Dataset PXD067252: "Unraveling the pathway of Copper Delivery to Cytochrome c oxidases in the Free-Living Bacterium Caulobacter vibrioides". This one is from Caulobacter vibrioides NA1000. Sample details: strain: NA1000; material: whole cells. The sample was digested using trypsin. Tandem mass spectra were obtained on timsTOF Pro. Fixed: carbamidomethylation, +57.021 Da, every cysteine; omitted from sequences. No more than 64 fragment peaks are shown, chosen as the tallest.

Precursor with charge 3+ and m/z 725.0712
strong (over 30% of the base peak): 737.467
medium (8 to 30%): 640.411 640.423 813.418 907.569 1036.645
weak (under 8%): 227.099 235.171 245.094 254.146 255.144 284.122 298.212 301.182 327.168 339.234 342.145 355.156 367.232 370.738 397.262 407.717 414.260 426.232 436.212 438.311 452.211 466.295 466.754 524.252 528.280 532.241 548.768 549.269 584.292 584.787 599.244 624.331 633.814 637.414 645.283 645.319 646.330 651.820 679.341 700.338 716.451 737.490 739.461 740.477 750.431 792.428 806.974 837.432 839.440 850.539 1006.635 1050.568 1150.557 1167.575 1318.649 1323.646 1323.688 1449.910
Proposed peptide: LALAEM[Oxidation]PAPEGAVGIPGVIVPR
Confidence in the match: strong, 90%
Modifications: oxidation on M6
Formula: C98H165N25O28S
Calculated monoisotopic mass: 2172.1977 Da
Mass error: -2.7 ppm
Bond coverage: 8 of 21
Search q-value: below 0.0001
Protein match: Beta sliding clamp (dnaN, B8GXP6)
Protein positions: 182-203
Protein's organism: Caulobacter vibrioides
Measured neutral mass: 2172.192 Da
Order taken from the database: L1-L3, A4-M6, P7-A8, P9-A12, G17-R22
What each peak is: internal-M[Oxidation]P at 245.094, y2-NH3 at 255.144, internal-PEG at 284.122, b3 at 298.212, internal-VGIP at 367.232, internal-PAPEG at 452.211, y6 at 640.411, b6 at 645.319, y7 at 737.467, b8 at 813.418, y8 at 850.539, y9 at 907.569, y10 at 1006.635, b12 at 1167.575, b14 at 1323.646